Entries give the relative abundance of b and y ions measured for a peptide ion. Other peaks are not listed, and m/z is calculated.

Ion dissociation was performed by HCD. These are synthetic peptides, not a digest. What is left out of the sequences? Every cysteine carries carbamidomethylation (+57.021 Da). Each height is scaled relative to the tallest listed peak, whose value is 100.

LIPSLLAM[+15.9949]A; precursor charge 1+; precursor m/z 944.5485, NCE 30
[227.175,11.0] b2;
[237.090,22.0] y2;
[308.127,23.0] y3;
[411.260,81.0] b4;
[421.212,25.0] y4;
[524.344,36.0] b5;
[534.296,8.0] y5;
[708.465,8.0] b7;
[718.380,100.0] y7

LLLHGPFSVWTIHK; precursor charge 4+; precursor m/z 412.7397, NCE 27
[147.113,8.0] y1;
[227.175,16.0] b2;
[239.163,3.0] b4^2;
[249.655,7.0] y4^2;
[284.172,50.0] y2;
[342.695,33.0] y5^2;
[372.206,3.0] y9^3;
[391.213,1.0] y10^3;
[392.229,8.0] y6^2;
[397.256,25.0] y3;
[433.250,3.0] b8^2;
[435.745,5.0] y7^2;
[436.900,17.0] y11^3;
[474.594,19.0] y12^3;
[477.318,5.0] b4;
[498.303,76.0] y4;
[509.279,3.0] y8^2;
[512.289,16.0] y13^3;
[534.340,4.0] b5;
[557.806,6.0] y9^2;
[586.317,14.0] y10^2;
[654.846,23.0] y11^2;
[684.383,100.0] y5;
[778.461,6.0] b7;
[783.451,11.0] y6;
[865.493,13.0] b8;
[870.483,11.0] y7;
[964.561,2.0] b9;
[1017.552,2.0] y8

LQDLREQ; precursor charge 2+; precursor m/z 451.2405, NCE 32
[147.076,2.0] y1;
[242.150,11.0] b2;
[276.119,2.0] y2;
[357.177,3.0] b3;
[432.220,8.0] y3;
[545.304,49.0] y4;
[660.331,100.0] y5;
[788.390,33.0] y6

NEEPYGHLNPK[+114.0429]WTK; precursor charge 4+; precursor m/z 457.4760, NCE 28
[147.113,35.0] y1;
[244.093,35.0] b2;
[248.160,32.0] y2;
[373.135,18.0] b3;
[387.219,47.0] y5^2;
[434.240,68.0] y3;
[444.240,6.0] y6^2;
[485.589,100.0] y11^3;
[500.782,14.0] y7^2;
[527.733,4.0] b9^2;
[560.930,3.0] b13^3;
[569.312,12.0] y8^2;
[597.823,23.0] y9^2;
[676.378,8.0] y4;
[679.354,23.0] y10^2;
[727.881,28.0] y11^2;
[773.430,31.0] y5;
[887.473,8.0] y6;
[1000.557,4.0] y7

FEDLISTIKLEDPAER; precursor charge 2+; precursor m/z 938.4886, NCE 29
[175.119,7.0] y1;
[392.145,31.0] b3;
[472.251,100.0] y4;
[505.229,17.0] b4;
[587.278,6.0] y5;
[716.321,5.0] y6;
[800.433,5.0] y14^2;
[829.405,16.0] y7;
[957.500,28.0] y8;
[1070.584,12.0] y9;
[1171.632,12.0] y10;
[1258.664,36.0] y11;
[1371.748,5.0] y12;
[1404.726,26.0] b12

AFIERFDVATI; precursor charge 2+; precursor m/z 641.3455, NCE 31
[132.102,21.0] y1;
[219.113,23.0] b2;
[233.150,78.0] y2;
[304.187,5.0] y3;
[332.197,3.0] b3;
[440.222,7.0] b7^2;
[461.239,2.0] b4;
[475.751,9.0] y8^2;
[489.756,8.0] b8^2;
[525.274,2.0] b9^2;
[575.798,10.0] b10^2;
[617.341,6.0] b5;
[764.409,3.0] b6;
[821.452,4.0] y7;
[879.436,65.0] b7;
[950.494,16.0] y8;
[978.504,66.0] b8;
[1049.542,100.0] b9;
[1063.578,16.0] y9;
[1150.589,14.0] b10

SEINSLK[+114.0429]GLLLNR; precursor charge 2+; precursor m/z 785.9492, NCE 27
[175.119,10.0] y1;
[217.082,32.0] b2;
[289.162,26.0] y2;
[330.166,14.0] b3;
[402.246,35.0] y3;
[444.209,9.0] b4;
[515.330,40.0] y4;
[520.832,4.0] y8^2;
[531.241,14.0] b5;
[564.348,8.0] y9^2;
[621.370,32.0] y10^2;
[628.414,10.0] y5;
[644.325,9.0] b6;
[677.912,42.0] y11^2;
[685.436,100.0] y6;
[742.433,2.0] y12^2;
[886.463,24.0] b7;
[927.573,67.0] y7;
[943.484,4.0] b8;
[1040.657,24.0] y8;
[1056.568,12.0] b9;
[1127.690,44.0] y9;
[1169.652,12.0] b10;
[1241.732,32.0] y10;
[1282.737,9.0] b11;
[1354.817,6.0] y11;
[1396.779,3.0] b12